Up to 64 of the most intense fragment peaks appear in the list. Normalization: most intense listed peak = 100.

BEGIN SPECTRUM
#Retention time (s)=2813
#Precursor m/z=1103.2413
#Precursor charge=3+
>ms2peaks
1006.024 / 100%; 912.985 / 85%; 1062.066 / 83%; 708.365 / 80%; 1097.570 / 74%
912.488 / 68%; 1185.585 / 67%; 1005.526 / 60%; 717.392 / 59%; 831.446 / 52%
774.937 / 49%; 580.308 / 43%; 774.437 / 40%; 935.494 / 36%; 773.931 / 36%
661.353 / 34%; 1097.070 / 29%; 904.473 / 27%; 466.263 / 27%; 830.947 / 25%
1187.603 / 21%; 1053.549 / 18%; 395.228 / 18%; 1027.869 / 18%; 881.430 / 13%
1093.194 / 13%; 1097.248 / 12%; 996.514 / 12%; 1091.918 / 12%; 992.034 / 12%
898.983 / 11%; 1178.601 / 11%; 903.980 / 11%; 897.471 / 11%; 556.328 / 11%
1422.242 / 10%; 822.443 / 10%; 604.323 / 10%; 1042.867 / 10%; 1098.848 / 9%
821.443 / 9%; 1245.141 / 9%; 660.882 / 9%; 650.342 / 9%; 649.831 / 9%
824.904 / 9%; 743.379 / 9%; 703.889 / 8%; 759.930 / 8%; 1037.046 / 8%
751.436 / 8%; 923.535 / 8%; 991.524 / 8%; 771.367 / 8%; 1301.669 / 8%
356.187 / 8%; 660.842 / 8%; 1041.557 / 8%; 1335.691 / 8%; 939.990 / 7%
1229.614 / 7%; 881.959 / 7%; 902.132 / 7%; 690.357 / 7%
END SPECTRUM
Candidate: LN[+0.9840]GLRPVTAGPENLINYWISYNLQNATFK (strong)
Molecular formula: C152H231N39O44
Calculated monoisotopic mass: 3306.7037 Da
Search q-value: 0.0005
Order taken from the database: L1-V7, T8-A9, G10-N13, S20-Y21, T27-K29
Peak identities: y3 (395.228), y4 (466.263), y5 (580.308), y11 2+ (649.831), b13 2+ (660.842), y6-H2O (690.357), y6 (708.365), b14 2+ (717.392), b7 (751.436), b15 2+ (773.931), b15 2+ 13C (774.437), b15 2+ 13C2 (774.937), y7 (821.443), b16-NH3 2+ (822.443), b16 2+ (830.947), y14 2+ (881.430), b17-NH3 2+ (903.980), b17 2+ (912.488), b17 2+ 13C (912.985), b9 (923.535), y8 (935.494), b18-H2O 2+ (996.514), b18 2+ (1005.526), b18 2+ 13C (1006.024), b19-NH3 2+ (1053.549), b19 2+ (1062.066), b20-NH3 2+ (1097.070), precursor-H2O 3+ (1097.248), precursor-NH3 3+ (1097.570), b21-NH3 2+ (1178.601), y10 (1185.585)

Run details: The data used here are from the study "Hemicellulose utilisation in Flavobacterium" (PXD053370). The material is from Flavobacterium sp. F52. Experimental condition: strain: DSM2064 (UW101); material: whole cells; medium: minimal A medium with xyloglucan. The proteins underwent trypsin digestion. MS/MS acquired on Orbitrap Fusion.